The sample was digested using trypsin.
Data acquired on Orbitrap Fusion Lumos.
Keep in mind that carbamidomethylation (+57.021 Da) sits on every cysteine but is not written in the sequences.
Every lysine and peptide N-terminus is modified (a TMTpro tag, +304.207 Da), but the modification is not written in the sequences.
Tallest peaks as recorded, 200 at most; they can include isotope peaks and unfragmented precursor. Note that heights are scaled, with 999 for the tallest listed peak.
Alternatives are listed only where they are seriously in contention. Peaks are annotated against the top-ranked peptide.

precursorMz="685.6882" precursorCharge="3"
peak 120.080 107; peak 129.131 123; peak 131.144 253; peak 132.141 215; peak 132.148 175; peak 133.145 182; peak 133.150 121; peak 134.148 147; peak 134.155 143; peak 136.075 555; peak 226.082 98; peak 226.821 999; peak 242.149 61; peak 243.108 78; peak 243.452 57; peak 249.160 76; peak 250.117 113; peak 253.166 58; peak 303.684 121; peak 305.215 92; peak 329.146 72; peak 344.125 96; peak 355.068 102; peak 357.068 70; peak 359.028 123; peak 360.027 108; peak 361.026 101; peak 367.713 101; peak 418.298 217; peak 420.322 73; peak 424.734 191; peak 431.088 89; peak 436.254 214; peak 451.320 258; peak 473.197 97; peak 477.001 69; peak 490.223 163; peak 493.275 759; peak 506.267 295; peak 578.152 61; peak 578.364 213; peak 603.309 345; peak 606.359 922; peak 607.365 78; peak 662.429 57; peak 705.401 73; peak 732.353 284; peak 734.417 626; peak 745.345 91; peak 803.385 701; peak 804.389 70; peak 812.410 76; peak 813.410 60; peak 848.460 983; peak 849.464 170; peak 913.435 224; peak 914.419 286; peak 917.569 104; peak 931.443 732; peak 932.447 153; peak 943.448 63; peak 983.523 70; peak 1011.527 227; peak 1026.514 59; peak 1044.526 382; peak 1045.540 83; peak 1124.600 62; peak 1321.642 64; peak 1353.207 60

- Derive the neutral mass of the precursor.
  (m/z − 1.00728) × 3 = 2054.043 Da.

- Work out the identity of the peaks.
  129.13 reporter, 131.14 reporter, 132.14 reporter, 132.15 reporter, 133.15 reporter, 133.15 reporter, 134.15 reporter, 134.16 reporter, 136.08 imm Y, 242.15 LQ internal, 243.11 QN internal, 305.22 whole tag, 329.15 QAQ[+0.9840] internal, 436.25 b1, 473.20 y4-NH3, 490.22 y4, 493.28 b2, 578.36 a3, 603.31 y5, 606.36 b3, 607.37 b3+i, 732.35 y6, 734.42 b4, 803.39 y7, 804.39 y7+i, 848.46 b5, 849.46 b5+i, 913.44 y8-H2O, 914.42 y8-NH3, 931.44 y8, 932.45 y8+i, 983.52 a6, 1011.53 b6, 1026.51 y9-H2O, 1044.53 y9, 1124.60 b7, 1321.64 y11

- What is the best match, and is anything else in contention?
    MGLQNYLQAQ[+0.9840]IREEG (confident, 99%)

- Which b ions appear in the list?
  b1, b2, b3, b4, b5, b6 and b7.